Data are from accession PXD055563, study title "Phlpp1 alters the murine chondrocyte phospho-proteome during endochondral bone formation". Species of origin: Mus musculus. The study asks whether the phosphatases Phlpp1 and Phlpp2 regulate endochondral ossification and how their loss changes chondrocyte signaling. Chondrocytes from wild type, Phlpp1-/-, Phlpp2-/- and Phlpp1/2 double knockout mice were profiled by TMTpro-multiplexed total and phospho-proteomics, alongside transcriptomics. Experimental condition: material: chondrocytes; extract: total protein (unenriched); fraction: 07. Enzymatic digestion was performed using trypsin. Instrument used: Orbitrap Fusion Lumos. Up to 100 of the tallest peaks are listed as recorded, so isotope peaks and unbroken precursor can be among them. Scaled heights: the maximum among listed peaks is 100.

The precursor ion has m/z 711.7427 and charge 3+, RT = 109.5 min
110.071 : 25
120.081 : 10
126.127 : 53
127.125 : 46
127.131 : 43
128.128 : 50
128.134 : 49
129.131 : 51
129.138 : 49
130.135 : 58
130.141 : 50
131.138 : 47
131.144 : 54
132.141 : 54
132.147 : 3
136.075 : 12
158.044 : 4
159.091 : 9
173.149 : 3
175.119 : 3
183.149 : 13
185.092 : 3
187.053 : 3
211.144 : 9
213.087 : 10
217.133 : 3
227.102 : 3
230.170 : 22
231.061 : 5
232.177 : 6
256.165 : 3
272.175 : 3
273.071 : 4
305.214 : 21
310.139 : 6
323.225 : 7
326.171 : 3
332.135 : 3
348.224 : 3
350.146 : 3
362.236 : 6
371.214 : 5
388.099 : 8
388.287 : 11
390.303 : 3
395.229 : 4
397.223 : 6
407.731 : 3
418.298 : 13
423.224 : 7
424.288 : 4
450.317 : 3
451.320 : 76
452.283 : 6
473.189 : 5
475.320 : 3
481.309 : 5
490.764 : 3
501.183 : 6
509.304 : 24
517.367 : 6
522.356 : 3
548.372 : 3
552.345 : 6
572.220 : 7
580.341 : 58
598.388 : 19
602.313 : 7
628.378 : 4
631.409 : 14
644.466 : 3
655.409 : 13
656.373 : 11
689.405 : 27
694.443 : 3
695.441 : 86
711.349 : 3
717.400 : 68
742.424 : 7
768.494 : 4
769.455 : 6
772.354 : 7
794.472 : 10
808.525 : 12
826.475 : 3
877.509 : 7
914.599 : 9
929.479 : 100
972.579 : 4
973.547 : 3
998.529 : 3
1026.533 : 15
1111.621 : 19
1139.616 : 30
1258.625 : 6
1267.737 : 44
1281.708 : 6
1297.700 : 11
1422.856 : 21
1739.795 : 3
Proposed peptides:
1. [TMTpro]-GFAHPDPLWIPFK[TMTpro] (prob. 0.99)
Precursor mass error: -0.3 ppm; Intensity explained: 77%; Backbone bonds with an ion: 12 of 12; Protein's organism: Mus musculus; Observed mass: 2132.206 Da; Residues the ladder does not order: none
Assigned peaks: 110.07 Imm-H; 120.08 Imm-F; 126.13 reporter ion; 127.13 reporter ion; 127.13 reporter ion; 128.13 reporter ion; 128.13 reporter ion; 129.13 reporter ion; 129.14 reporter ion; 130.14 reporter ion; 130.14 reporter ion; 131.14 reporter ion; 131.14 reporter ion; 132.14 reporter ion; 132.15 reporter ion; 159.09 Imm-W; 183.15 internal-PL-CO; 185.09 internal-PD-CO; 211.14 internal-PL; 213.09 internal-PD; 305.21 whole tag; 310.14 internal-PDP; 326.17 internal-DPL; 348.22 y3++; 350.15 internal-HPD; 362.24 b1; 397.22 internal-PLW; 407.73 b5++; 423.22 internal-PDPL; 451.32 y1; 481.31 a2; 509.30 b2; 552.35 a3; 580.34 b3; 598.39 y2; 689.41 a4; 695.44 y3; 717.40 b4; 808.53 y4; 929.48 b6; 1026.53 b7; 1111.62 a8; 1139.62 b8